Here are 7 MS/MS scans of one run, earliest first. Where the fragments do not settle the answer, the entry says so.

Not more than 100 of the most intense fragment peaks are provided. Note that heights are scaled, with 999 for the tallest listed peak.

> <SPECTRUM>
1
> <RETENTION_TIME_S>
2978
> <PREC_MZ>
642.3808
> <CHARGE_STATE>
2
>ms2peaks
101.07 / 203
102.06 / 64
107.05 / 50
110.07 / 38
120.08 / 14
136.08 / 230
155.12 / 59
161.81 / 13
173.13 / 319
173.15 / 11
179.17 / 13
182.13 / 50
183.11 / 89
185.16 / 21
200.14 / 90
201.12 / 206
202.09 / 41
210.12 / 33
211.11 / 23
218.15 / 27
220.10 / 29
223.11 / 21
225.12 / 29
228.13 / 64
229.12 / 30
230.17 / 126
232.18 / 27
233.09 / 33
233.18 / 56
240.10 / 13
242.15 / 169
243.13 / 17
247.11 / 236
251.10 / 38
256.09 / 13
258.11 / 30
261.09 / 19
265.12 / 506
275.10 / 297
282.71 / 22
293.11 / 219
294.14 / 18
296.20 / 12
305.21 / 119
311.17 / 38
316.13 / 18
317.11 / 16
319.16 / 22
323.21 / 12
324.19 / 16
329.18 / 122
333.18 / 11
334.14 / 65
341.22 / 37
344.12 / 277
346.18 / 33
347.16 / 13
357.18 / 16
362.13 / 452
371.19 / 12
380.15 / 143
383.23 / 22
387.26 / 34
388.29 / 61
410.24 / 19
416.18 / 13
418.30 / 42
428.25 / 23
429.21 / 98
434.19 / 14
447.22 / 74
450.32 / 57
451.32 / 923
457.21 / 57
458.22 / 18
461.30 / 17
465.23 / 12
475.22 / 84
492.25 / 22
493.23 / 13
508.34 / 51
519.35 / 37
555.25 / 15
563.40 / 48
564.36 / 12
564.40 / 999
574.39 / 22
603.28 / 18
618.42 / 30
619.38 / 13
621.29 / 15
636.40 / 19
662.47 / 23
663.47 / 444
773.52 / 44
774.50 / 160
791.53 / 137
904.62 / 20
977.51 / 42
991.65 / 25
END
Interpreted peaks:
451.32: y1
564.40: y2
663.47: y3
791.53: y4
904.62: y5
991.65: y6
293.11: b2
380.15: b3
493.23: b4
621.29: b5
773.52: y4-H2O
774.50: y4-NH3
275.10: b2-H2O
362.13: b3-H2O
475.22: b4-H2O
603.28: b5-H2O
102.06: a1
265.12: a2
465.23: a4
173.13: internal SL-CO
183.11: internal SL-H2O
200.14: internal QV-CO
201.12: internal SL
223.11: internal YS-CO
228.13: internal QV
233.09: internal YS-H2O
242.15: internal LQ
251.10: internal YS
311.17: internal SLQ-H2O
329.18: internal SLQ
341.22: internal LQV
428.25: internal SLQV
492.25: internal YSLQ
101.07: Q immonium
136.08: Y immonium
305.21: whole tag
Matches:
* EYSLQVLK[TMTpro], 99%

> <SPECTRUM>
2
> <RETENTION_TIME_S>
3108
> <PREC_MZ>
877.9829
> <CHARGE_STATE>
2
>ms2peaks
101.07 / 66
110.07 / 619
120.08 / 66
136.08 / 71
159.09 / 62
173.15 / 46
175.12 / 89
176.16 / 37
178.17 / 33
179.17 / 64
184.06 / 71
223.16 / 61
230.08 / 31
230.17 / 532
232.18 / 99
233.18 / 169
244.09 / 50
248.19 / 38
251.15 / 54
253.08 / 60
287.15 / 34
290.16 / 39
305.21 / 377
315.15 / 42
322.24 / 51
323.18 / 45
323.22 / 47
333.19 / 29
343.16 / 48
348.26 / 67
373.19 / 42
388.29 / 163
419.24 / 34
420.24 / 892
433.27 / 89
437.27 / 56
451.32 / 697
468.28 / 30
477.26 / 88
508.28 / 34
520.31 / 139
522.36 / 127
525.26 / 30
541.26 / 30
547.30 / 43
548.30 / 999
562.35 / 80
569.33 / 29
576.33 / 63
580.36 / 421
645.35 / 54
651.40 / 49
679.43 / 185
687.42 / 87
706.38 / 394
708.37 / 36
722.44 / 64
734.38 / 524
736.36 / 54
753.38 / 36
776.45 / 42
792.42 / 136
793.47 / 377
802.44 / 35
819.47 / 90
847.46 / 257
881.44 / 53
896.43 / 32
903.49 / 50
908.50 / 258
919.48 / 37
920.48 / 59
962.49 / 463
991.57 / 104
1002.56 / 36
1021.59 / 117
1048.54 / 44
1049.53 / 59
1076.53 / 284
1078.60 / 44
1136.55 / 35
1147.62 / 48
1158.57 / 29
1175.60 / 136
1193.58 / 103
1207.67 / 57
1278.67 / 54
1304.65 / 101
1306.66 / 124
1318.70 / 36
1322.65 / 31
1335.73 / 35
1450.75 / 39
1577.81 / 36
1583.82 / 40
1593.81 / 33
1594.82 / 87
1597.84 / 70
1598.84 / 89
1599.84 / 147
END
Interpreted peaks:
451.32: y1
580.36: y2
679.43: y3
793.47: y4
908.50: y5
1021.59: y6
1207.67: y7
1335.73: y8
420.24: b1
548.30: b2
734.38: b3
847.46: b4
962.49: b5
1076.53: b6
1175.60: b7
1304.65: b8
562.35: y2-H2O
776.45: y4-NH3
1318.70: y8-NH3
1158.57: b7-NH3
520.31: a2
706.38: a3
819.47: a4
1048.54: a6
230.08: internal DN
287.15: internal QW-CO
315.15: internal QW
343.16: internal IDN
101.07: Q immonium
159.09: W immonium
305.21: whole tag
Matches:
* [TMTpro]-N[Deamidated]QWIDNVEK[TMTpro], 99%

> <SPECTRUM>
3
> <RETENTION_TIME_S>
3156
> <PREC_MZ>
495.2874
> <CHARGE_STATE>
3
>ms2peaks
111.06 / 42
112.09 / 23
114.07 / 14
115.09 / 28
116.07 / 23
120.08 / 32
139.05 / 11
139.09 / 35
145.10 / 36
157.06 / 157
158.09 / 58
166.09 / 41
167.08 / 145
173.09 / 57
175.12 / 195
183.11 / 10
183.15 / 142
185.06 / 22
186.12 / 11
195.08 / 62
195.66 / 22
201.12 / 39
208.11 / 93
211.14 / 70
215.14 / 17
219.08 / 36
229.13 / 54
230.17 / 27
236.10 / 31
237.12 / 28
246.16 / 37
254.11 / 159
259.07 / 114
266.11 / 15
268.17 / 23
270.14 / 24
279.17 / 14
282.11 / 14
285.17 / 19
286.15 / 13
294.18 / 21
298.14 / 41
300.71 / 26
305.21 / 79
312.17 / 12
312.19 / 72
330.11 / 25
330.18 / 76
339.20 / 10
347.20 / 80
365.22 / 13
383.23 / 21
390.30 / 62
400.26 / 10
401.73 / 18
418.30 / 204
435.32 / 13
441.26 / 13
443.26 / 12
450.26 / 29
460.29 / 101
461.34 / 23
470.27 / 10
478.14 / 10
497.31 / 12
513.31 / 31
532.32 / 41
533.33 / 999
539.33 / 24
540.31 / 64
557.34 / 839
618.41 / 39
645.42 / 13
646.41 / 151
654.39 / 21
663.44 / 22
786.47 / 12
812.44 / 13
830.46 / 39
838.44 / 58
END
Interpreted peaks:
175.12: y1
246.16: y2
347.20: y3
460.29: y4
557.34: y5
279.17: y5++
654.39: y6
838.44: y8
418.30: b1
533.33: b2
646.41: b3
830.46: b5
158.09: y1-NH3
229.13: y2-NH3
330.18: y3-NH3
443.26: y4-NH3
539.33: y5-H2O
540.31: y5-NH3
812.44: b5-H2O
390.30: a1
618.41: a3
145.10: internal TA-CO
157.06: internal D[Dehydrated]S-CO
173.09: internal TA
183.15: internal PI-CO
185.06: internal D[Dehydrated]S
211.14: internal PI
215.14: internal IT
282.11: internal D[Dehydrated]SP
294.18: internal PIT-H2O
298.14: internal ID[Dehydrated]S
312.19: internal PIT
383.23: internal PITA
112.09: R-NH3 immonium
305.21: whole tag
Matches:
* [TMTpro]-LDID[Dehydrated]SPPITAR, 45%
* [TMTpro]-LDIDS[Dehydrated]PPITAR, 45%
Positional isomers that this scan does not fully resolve.

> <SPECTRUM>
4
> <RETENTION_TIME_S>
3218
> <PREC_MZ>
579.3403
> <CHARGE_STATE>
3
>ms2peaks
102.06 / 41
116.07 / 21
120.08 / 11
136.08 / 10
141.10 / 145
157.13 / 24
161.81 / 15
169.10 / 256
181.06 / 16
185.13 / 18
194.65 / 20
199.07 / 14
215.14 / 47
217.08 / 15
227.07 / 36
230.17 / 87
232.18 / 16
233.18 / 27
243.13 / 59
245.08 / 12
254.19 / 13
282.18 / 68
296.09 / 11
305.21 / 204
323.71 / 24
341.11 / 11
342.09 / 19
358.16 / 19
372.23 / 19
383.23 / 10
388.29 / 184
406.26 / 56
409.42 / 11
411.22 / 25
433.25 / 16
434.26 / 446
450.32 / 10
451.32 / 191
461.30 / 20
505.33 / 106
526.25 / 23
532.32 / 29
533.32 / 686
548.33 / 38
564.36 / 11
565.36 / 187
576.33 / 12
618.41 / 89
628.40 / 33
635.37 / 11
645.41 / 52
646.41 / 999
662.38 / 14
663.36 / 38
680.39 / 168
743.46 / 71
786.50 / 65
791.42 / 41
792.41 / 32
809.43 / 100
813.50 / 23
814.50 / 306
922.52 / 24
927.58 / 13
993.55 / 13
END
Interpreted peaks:
451.32: y1
565.36: y2
680.39: y3
809.43: y4
922.52: y5
993.55: y6
434.26: b1
533.32: b2
646.41: b3
743.46: b4
814.50: b5
927.58: b6
548.33: y2-NH3
662.38: y3-H2O
663.36: y3-NH3
791.42: y4-H2O
792.41: y4-NH3
628.40: b3-H2O
406.26: a1
505.33: a2
618.41: a3
786.50: a5
141.10: internal PA-CO
157.13: internal AL-CO
169.10: internal PA
185.13: internal AL
215.14: internal LE-CO
217.08: internal EN[Deamidated]-CO
227.07: internal EN[Deamidated]-H2O
243.13: internal LE
245.08: internal EN[Deamidated]
282.18: internal LPA
358.16: internal LEN[Deamidated]
411.22: internal PALE
526.25: internal PALEN[Deamidated]
102.06: E immonium
305.21: whole tag
Matches:
* [TMTpro]-EVLPALEN[Deamidated]NK[TMTpro], 99%

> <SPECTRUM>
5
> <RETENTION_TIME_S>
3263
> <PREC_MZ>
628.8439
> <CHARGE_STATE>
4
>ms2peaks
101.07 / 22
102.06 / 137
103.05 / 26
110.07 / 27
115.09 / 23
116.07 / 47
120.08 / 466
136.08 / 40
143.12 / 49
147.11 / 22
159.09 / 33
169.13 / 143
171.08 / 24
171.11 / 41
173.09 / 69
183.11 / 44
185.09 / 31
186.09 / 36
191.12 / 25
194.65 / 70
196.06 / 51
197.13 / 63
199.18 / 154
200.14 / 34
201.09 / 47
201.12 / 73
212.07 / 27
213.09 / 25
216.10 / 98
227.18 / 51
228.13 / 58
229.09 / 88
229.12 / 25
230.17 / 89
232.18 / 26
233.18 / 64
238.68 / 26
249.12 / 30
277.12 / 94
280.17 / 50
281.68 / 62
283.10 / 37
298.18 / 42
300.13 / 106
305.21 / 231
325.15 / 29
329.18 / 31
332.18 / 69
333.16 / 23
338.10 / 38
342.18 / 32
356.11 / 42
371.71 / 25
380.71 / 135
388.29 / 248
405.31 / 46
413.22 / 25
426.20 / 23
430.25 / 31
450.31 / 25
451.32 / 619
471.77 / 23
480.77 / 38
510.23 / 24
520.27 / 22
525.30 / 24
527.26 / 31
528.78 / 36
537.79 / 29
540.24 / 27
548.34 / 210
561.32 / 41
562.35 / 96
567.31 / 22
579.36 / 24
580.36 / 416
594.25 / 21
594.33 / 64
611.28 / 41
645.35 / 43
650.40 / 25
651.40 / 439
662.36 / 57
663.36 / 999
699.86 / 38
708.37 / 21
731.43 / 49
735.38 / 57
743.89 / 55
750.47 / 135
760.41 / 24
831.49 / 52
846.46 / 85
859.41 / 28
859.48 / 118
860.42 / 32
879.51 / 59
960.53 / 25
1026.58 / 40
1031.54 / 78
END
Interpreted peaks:
451.32: y1
580.36: y2
651.40: y3
750.47: y4
879.51: y5
1026.58: y6
548.34: b2
663.36: b3
332.18: b3++
760.41: b4
380.71: b4++
859.48: b5
430.25: b5++
960.53: b6
480.77: b6++
537.79: b7++
594.33: b8++
708.37: b10++
743.89: b11++
562.35: y2-H2O
281.68: y2-H2O++
645.35: b3-H2O
371.71: b4-H2O++
471.77: b6-H2O++
528.78: b7-H2O++
699.86: b10-NH3++
735.38: b11-NH3++
405.31: a1
831.49: a5
143.12: internal VA-CO
169.13: internal PV-CO
171.11: internal VA
173.09: internal AE-CO
183.11: internal VT-H2O
185.09: internal DP-CO
186.09: internal NA
197.13: internal PV
200.14: internal NL-CO
201.09: internal AE
201.12: internal VT
213.09: internal DP
216.10: internal TN
228.13: internal NL
229.09: internal NN
229.12: internal EV
249.12: internal FE-CO
277.12: internal FE
280.17: internal PVT-H2O
298.18: internal PVT
300.13: internal NNA
329.18: internal TNL
333.16: internal NAF
342.18: internal NLN
413.22: internal LNNA
525.30: internal PVTNL
102.06: E immonium
120.08: F immonium
305.21: whole tag
Matches:
* K[TMTpro]DDPVTNLNNAFEVAEK[TMTpro], 90%
* [TMTpro]-KDDPVTNLNNAFEVAEK[TMTpro], 5%
Positional isomers that this scan does not fully resolve.

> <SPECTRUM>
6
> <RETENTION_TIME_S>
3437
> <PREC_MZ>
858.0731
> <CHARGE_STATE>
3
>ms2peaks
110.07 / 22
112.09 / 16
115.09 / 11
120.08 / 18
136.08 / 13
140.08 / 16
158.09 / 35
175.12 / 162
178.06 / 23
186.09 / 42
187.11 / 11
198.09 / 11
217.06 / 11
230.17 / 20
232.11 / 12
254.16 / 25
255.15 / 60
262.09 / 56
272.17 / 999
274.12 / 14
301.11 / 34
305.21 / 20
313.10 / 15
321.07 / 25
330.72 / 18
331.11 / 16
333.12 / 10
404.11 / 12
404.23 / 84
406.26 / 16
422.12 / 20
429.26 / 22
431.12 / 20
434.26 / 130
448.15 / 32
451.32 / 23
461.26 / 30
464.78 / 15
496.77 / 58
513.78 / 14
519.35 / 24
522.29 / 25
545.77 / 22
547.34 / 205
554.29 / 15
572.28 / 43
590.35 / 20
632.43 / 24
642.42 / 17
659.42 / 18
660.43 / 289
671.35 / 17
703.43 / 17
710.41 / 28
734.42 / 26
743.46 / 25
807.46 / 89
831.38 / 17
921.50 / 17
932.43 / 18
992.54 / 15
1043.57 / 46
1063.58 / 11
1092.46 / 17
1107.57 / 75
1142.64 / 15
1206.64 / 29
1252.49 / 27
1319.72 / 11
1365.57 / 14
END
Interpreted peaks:
175.12: y1
272.17: y2
572.28: y6
671.35: y7
831.38: y8
932.43: y9
1092.46: y10
1252.49: y11
1365.57: y12
434.26: b1
547.34: b2
660.43: b3
807.46: b4
921.50: b5
992.54: b6
1107.57: b7
1206.64: b8
1319.72: b9
158.09: y1-NH3
254.16: y2-H2O
255.15: y2-NH3
642.42: b3-H2O
743.46: b4-CH4SO
1043.57: b7-CH4SO
1142.64: b8-CH4SO
406.26: a1
519.35: a2
632.43: a3
186.09: internal NA
262.09: internal M[Oxidation]N
274.12: internal IC[Carbamidomethyl]
301.11: internal NAD
321.07: internal C[Carbamidomethyl]C[Carbamidomethyl]
333.12: internal M[Oxidation]NA
404.11: internal C[Carbamidomethyl]C[Carbamidomethyl]T-H2O
422.12: internal C[Carbamidomethyl]C[Carbamidomethyl]T
448.15: internal M[Oxidation]NAD
112.09: R-NH3 immonium
305.21: whole tag
Matches:
* [TMTpro]-ELLM[Oxidation]NADVIC[Carbamidomethyl]C[Carbamidomethyl]TC[Carbamidomethyl]VGAGDPR at M+1, 99%

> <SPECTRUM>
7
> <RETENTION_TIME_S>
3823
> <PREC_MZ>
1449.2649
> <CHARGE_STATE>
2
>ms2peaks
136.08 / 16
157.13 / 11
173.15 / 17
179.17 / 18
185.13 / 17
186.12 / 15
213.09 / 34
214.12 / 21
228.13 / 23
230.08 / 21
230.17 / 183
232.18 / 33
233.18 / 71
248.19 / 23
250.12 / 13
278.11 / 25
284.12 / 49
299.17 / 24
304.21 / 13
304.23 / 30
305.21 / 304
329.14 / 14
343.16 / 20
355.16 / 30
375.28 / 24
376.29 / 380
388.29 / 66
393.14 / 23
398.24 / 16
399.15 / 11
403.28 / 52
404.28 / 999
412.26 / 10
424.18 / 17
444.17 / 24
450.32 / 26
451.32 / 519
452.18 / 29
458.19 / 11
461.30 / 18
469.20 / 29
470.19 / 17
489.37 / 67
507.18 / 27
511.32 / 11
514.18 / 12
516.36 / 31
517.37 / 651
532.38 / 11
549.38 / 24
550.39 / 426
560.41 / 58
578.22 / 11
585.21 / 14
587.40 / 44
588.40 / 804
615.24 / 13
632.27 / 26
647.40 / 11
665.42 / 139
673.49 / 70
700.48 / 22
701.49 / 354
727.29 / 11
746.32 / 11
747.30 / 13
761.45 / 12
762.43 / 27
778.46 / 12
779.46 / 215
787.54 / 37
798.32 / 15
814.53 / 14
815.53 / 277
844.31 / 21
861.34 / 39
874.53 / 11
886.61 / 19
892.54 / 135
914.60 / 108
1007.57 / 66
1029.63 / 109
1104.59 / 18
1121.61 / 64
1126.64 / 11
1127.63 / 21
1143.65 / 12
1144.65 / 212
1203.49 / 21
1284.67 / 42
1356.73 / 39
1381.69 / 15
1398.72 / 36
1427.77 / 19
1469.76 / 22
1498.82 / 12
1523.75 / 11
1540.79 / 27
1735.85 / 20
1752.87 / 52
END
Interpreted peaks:
451.32: y1
550.39: y2
665.42: y3
779.46: y4
892.54: y5
1007.57: y6
1121.61: y7
1284.67: y8
1398.72: y9
1469.76: y10
1540.79: y11
1752.87: y13
404.28: b1
517.37: b2
588.40: b3
701.49: b4
815.53: b5
914.60: b6
1029.63: b7
1144.65: b8
1356.73: b10
1427.77: b11
1498.82: b12
532.38: y2-H2O
647.40: y3-H2O
761.45: y4-H2O
762.43: y4-NH3
874.53: y5-H2O
1104.59: y7-NH3
1381.69: y9-NH3
1735.85: y13-NH3
1126.64: b8-H2O
1127.63: b8-NH3
376.29: a1
489.37: a2
560.41: a3
673.49: a4
787.54: a5
886.61: a6
157.13: internal IA-CO
185.13: internal IA
186.12: internal NV-CO
213.09: internal DP
214.12: internal NV
228.13: internal IN
230.08: internal ND
250.12: internal NY-CO
278.11: internal NY
284.12: internal PDA
299.17: internal AIN
329.14: internal NVD
343.16: internal NDI
355.16: internal PDAA
393.14: internal YND
398.24: internal AINV
399.15: internal DPDA
412.26: internal IAIN
444.17: internal NVDD
458.19: internal DIND
469.20: internal PDAAN
507.18: internal NYND
632.27: internal PDAANY
136.08: Y immonium
305.21: whole tag
Matches:
* [TMTpro]-VIAINVDDPDAANYNDINDVK[TMTpro] at M+1, 99%

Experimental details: Biological source: Homo sapiens. Experimental condition: strain: PC3; fraction: 7. The peptides come from proteins digested with trypsin. The instrument in this experiment was Q Exactive; ions were fragmented by HCD.